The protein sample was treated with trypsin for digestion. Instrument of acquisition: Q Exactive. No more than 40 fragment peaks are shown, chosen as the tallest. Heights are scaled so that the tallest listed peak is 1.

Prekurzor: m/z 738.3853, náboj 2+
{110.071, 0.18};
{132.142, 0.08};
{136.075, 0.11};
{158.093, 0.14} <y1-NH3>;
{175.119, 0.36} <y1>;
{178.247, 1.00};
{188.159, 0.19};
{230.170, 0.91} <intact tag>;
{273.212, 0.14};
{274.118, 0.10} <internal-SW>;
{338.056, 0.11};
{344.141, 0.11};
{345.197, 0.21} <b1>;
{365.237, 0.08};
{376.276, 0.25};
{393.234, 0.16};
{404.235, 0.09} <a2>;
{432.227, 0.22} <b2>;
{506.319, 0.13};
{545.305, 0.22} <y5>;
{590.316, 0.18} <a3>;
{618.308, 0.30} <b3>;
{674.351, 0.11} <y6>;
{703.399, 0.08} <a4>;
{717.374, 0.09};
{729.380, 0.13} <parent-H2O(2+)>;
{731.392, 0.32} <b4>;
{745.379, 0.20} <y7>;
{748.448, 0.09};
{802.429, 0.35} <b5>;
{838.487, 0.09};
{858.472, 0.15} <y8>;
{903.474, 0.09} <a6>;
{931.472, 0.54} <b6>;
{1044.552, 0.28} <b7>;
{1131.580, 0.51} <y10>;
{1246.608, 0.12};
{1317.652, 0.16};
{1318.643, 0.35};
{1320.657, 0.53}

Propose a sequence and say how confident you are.
(+229.16)-DSWLAELAGER [99%]

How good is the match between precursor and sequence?
Error -4.0 ppm vs. calculated m/z 738.3882.

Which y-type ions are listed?
y1, y5, y6, y7, y8 and y10.

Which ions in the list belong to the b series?
b1, b2, b3, b4, b5, b6 and b7.

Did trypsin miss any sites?
Zero missed sites.